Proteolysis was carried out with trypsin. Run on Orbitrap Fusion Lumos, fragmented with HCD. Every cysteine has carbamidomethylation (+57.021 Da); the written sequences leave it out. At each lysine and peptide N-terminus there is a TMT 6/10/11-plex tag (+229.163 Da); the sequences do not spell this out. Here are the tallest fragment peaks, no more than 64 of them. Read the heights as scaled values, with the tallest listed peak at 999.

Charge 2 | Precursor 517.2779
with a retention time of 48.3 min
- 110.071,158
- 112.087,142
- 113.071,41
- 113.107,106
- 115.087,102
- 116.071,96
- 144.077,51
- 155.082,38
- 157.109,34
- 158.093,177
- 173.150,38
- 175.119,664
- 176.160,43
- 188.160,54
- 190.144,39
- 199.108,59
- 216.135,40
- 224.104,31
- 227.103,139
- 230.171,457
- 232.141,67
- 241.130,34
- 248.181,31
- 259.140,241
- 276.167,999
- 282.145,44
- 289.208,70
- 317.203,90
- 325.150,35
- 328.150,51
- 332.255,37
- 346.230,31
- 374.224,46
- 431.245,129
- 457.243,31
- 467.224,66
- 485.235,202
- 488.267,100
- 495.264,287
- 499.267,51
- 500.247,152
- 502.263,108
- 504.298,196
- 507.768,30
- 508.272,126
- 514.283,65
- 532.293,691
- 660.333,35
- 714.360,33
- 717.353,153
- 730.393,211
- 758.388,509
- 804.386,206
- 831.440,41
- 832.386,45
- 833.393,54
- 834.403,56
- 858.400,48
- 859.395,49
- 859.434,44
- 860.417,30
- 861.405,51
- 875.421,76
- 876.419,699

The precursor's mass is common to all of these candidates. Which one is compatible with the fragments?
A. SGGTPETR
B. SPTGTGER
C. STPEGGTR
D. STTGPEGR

A fits best.

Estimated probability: 99%
Explained peaks: [(175.12, "y1"), (276.17, "y2"), (502.26, "y4"), (660.33, "y6"), (717.35, "y7"), (317.20, "b1"), (374.22, "b2"), (431.25, "b3"), (532.29, "b4"), (758.39, "b6"), (859.43, "b7"), (157.11, "y1-H2O"), (158.09, "y1-NH3"), (259.14, "y2-NH3"), (485.24, "y4-NH3"), (514.28, "b4-H2O"), (289.21, "a1"), (346.23, "a2"), (504.30, "a4"), (730.39, "a6"), (831.44, "a7"), (508.27, "prec-H2O++"), (199.11, "internal-TP"), (227.10, "internal-PE"), (328.15, "internal-TPE"), (112.09, "Imm-R-NH3"), (230.17, "tag ion")]